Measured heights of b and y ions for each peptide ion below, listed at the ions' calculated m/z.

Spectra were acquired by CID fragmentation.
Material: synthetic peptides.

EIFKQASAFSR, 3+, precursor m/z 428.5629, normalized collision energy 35
175.119,1 y1+
205.113,2 y3++
240.632,2 y4++
243.134,26 b2+
262.151,5 y2+
284.148,3 y5++
319.666,1 y6++
323.682,1 b5++
359.200,6 b6++
383.696,1 y7++
390.202,4 b3+
402.716,9 b7++
409.219,21 y3+
438.235,2 b8++
447.743,5 y8++
480.257,16 y4+
511.769,1 b9++
518.297,1 b4+
521.277,100 y9++
555.285,1 b10++
567.289,9 y5+
638.326,3 y6+
646.356,1 b5+
717.393,2 b6+
766.384,3 y7+
804.425,1 b7+
875.462,1 b8+
894.479,1 y8+

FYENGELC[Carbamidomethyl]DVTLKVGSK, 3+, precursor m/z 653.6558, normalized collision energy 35
234.145,1 y2+
291.166,1 y3+
311.139,11 b2+
316.211,1 y6++
366.734,1 y7++
390.235,1 y4+
416.269,1 y8++
440.182,3 b3+
473.782,1 y9++
518.330,2 y5+
553.797,2 y10++
554.225,3 b4+
610.339,7 y11++
611.246,4 b5+
631.414,2 y6+
674.861,2 y12++
703.371,12 y13++
732.461,2 y7+
740.289,1 b6+
760.393,27 y14++
785.366,1 b13++
824.914,100 y15++
831.530,1 y8+
853.373,1 b7+
863.411,1 b15++
906.446,14 y16++
906.927,14 b16++
946.557,1 y9+
1013.403,1 b8+
1106.587,1 y10+
1128.430,1 b9+
1219.672,1 y11+
1227.499,1 b10+
1328.546,1 b11+
1348.714,1 y12+
1441.630,1 b12+

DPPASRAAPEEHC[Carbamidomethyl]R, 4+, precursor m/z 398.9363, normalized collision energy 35
158.074,1 y3+++
168.078,1 y2++
175.119,1 y1+
201.089,1 y4+++
213.087,4 b2+
236.608,1 y3++
244.103,1 y5+++
276.454,1 y6+++
300.133,1 y7+++
301.129,2 y4++
310.140,1 b3+
323.812,1 y8+++
335.150,1 y2+
365.650,1 y5++
375.845,1 y9+++
381.177,2 b4+
404.856,1 y10+++
414.177,1 y6++
420.199,1 b12+++
428.535,3 y11+++
432.222,1 b9++
460.886,100 y12+++
468.209,1 b5+
472.209,1 y3+
473.542,1 b13+++
485.214,1 y8++
496.743,1 b10++
561.265,1 b11++
563.265,1 y9++
601.251,1 y4+
606.781,1 y10++
629.794,1 b12++
642.299,1 y11++
695.347,1 b7+
730.294,1 y5+
739.352,1 y13++
766.384,1 b8+
827.346,1 y6+

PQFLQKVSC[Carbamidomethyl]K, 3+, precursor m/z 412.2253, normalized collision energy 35
147.113,2 y1+
154.075,1 y2++
226.119,21 b2+
247.126,6 y4++
307.143,5 y2+
311.173,8 y5++
371.716,3 b6++
373.187,13 b3+
375.202,5 y6++
394.175,45 y3+
421.250,4 b7++
431.744,7 y7++
464.766,2 b8++
486.271,23 b4+
493.244,53 y4+
505.279,100 y8++
544.781,3 b9++
569.308,37 y9++
614.330,16 b5+
621.339,17 y5+
742.425,7 b6+
749.397,3 y6+
841.493,1 b7+
862.482,1 y7+
928.525,1 b8+
1009.550,1 y8+

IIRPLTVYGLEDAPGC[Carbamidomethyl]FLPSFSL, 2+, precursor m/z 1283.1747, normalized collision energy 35
366.202,1 y3+
383.277,2 b3+
453.234,1 y4+
480.329,1 b4+
550.287,50 y5+
593.413,2 b5+
628.374,1 b11++
663.371,9 y6+
694.461,2 b6+
721.406,1 b13++
793.529,10 b7+
798.443,1 b15++
810.440,2 y7+
878.459,1 b16++
956.593,13 b8+
970.470,2 y8+
1008.535,3 b18++
1013.614,3 b9+
1027.492,2 y9+
1057.061,1 b19++
1100.577,2 b20++
1124.544,60 y10+
1126.698,25 b10+
1170.091,4 y21++
1195.582,19 y11+
1217.627,34 b22++
1226.633,2 y22++
1255.741,16 b11+
1310.609,3 y12+
1370.768,35 b12+
1439.651,6 y13+
1441.805,100 b13+
1538.858,4 b14+
1552.735,1 y14+
1595.879,5 b15+
1609.757,6 y15+
1755.910,8 b16+
1772.820,8 y16+
1871.888,1 y17+
1902.978,9 b17+
1972.936,2 y18+

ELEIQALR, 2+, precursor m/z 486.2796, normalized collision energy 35
175.119,37 y1+
243.134,11 b2+
244.153,2 y4++
288.203,42 y2+
300.695,7 y5++
359.240,100 y3+
365.216,13 y6++
372.177,10 b3+
421.758,2 y7++
487.299,1 y4+
600.383,42 y5+
613.319,3 b5+
684.356,4 b6+
729.425,36 y6+
797.440,5 b7+
842.509,1 y7+

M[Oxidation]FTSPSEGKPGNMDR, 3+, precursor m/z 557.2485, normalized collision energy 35
175.119,4 y1+
211.097,1 y3++
268.118,4 y4++
290.146,3 y2+
295.111,24 b2+
345.155,7 y6++
396.159,16 b3+
409.203,6 y7++
421.186,2 y3+
437.714,16 y8++
483.191,5 b4+
491.221,7 b9++
502.235,8 y9++
535.229,8 y4+
545.751,42 y10++
580.244,8 b5+
592.251,5 y5+
594.277,27 y11++
637.793,54 y12++
667.276,5 b6+
688.317,100 y13++
689.304,39 y6+
690.800,15 b13++
748.313,7 b14++
761.851,10 y14++
796.318,3 b7+
817.398,2 y7+
853.340,3 b8+
874.420,1 y8+
981.435,1 b9+
1003.463,1 y9+
1078.487,1 b10+
1090.495,1 y10+
1135.509,1 b11+
1187.547,1 y11+
1274.579,1 y12+

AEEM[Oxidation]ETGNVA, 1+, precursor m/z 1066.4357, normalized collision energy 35
461.235,1 y5+
477.165,1 b4+
590.278,2 y6+
606.208,6 b5+
707.255,4 b6+
737.313,3 y7+
764.277,2 b7+
866.356,3 y8+
878.320,12 b8+
977.388,100 b9+
995.399,1 y9+

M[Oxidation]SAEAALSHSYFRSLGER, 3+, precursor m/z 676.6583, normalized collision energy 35
235.075,12 b2+
304.162,1 y2+
306.112,5 b3+
359.204,1 y6++
361.183,1 y3+
432.738,3 y7++
435.154,5 b4+
474.267,1 y4+
506.192,3 b5+
514.270,5 y8++
557.786,9 y9++
561.299,1 y5+
577.229,4 b6+
582.753,1 b11++
626.315,15 y10++
669.831,36 y11++
690.313,1 b7+
717.400,2 y6+
726.373,44 y12++
761.892,59 y13++
777.345,3 b8+
797.410,88 y14++
861.932,100 y15++
862.907,9 b16++
864.469,1 y7+
897.450,57 y16++
914.404,2 b9+
927.428,11 b17++
940.966,29 y17++
1001.436,1 b10+
1164.499,1 b11+

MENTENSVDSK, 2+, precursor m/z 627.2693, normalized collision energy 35
234.145,23 y2+
261.090,36 b2+
268.140,1 y5++
325.161,1 y6++
349.172,31 y3+
375.133,14 b3+
448.240,15 y4+
476.181,17 b4+
497.228,8 y9++
535.272,35 y5+
605.224,54 b5+
649.315,45 y6+
719.266,11 b6+
778.358,46 y7+
806.299,1 b7+
879.405,29 y8+
905.367,11 b8+
993.448,100 y9+
1020.394,26 b9+
1107.426,8 b10+
1122.491,10 y10+

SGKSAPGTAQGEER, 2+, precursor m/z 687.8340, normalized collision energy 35
273.156,3 b3+
304.162,3 y2+
343.677,1 b8++
360.188,5 b4+
424.199,1 y8++
431.225,29 b5+
433.204,1 y3+
443.225,1 b10++
472.725,3 y9++
490.226,6 y4+
508.244,1 y10++
528.278,1 b6+
585.299,1 b7+
615.807,13 y12++
618.284,2 y5+
644.318,3 y13++
757.384,1 b9+
790.369,2 y7+
847.390,2 y8+
885.442,2 b10+
944.443,100 y9+
1015.480,14 y10+
1071.506,2 b12+
1102.512,14 y11+
1200.549,3 b13+
1287.629,1 y13+

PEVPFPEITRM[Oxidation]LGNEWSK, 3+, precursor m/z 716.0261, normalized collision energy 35
227.103,29 b2+
234.145,1 y2+
275.137,1 y4++
326.171,38 b3+
332.158,1 y5++
360.669,1 y6++
417.211,1 y7++
420.224,3 y3+
423.224,1 b4+
549.267,1 y4+
568.779,1 y9++
570.292,4 b5+
583.814,1 b10++
657.332,2 b11++
663.310,1 y5+
675.845,3 y11++
720.331,1 y6+
740.367,1 y12++
742.384,1 b13++
788.893,18 y13++
796.388,2 b7+
799.406,1 b14++
833.415,1 y7+
863.927,5 b15++
909.472,1 b8+
956.967,2 b16++
960.488,100 y16++
980.451,1 y8+
1000.483,4 b17++
1010.519,1 b9+
1025.009,9 y17++
1136.552,1 y9+
1166.620,1 b10+
1350.683,1 y11+
1426.740,1 b12+
1576.779,1 y13+
1723.847,1 y14+

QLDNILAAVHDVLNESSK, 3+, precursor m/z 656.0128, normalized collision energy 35
234.145,1 y2+
242.150,2 b2+
321.177,3 y3+
339.177,2 y6++
357.177,1 b3+
446.225,1 y8++
450.219,1 y4+
471.220,1 b4+
514.754,21 y9++
538.298,1 b10++
564.262,18 y5+
564.288,18 y10++
584.304,1 b5+
595.812,1 b11++
599.807,25 y11++
635.325,36 y12++
645.346,2 b12++
677.346,8 y6+
691.867,100 y13++
701.888,1 b13++
748.409,19 y14++
758.910,1 b14++
768.425,1 b7+
776.415,6 y7+
805.431,8 y15++
823.431,1 b15++
839.462,1 b8+
862.944,42 y16++
891.442,13 y8+
910.463,2 b17++
919.486,3 y17++
938.531,1 b9+
1028.501,8 y9+
1127.569,1 y10+
1190.616,1 b11+
1198.606,1 y11+
1269.643,1 y12+
1289.685,1 b12+

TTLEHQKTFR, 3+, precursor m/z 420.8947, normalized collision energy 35
161.597,1 y2++
175.119,6 y1+
203.103,7 b2+
212.121,1 y3++
276.169,1 y4++
291.648,1 b5++
316.187,1 b3+
322.187,1 y2+
340.198,2 y5++
355.677,1 b6++
408.727,20 y6++
423.235,1 y3+
445.229,1 b4+
470.248,1 b8++
473.249,9 y7++
529.791,100 y8++
551.330,1 y4+
580.315,13 y9++
582.288,1 b5+
679.389,1 y5+
710.347,1 b6+
816.448,1 y6+
838.442,1 b7+